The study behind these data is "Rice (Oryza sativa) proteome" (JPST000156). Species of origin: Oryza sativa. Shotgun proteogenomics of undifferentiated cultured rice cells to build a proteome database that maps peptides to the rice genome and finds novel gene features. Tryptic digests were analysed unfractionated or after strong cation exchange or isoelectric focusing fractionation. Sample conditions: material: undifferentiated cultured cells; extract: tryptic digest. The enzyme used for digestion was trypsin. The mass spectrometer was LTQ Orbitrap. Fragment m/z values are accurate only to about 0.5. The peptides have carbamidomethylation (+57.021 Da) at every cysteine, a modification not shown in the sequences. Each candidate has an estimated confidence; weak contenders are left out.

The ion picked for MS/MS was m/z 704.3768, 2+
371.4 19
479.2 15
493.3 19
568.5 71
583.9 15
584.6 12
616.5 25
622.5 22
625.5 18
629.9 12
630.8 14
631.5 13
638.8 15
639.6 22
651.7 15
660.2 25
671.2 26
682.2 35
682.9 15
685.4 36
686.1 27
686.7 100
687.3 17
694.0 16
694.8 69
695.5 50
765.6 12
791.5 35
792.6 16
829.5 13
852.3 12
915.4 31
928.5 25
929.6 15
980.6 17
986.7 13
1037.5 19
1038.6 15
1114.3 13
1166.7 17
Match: LQSVKDEDAKFK (high, 99%)
Mass error: -1.1 ppm | Share of listed intensity explained: 17% | Cleavages seen: 7 of 11 | Neutral mass: 1406.739 Da | Residues whose order the peaks leave open: L1-Q2, S3-V4, E7-D8, K10-F11
Ion assignments: 493.3 y4 | 852.3 y7 | 980.6 y8 | 1166.7 y10 | 583.9 y10^2 | 671.2 b6 | 915.4 b8 | 986.7 b9 | 631.5 b11^2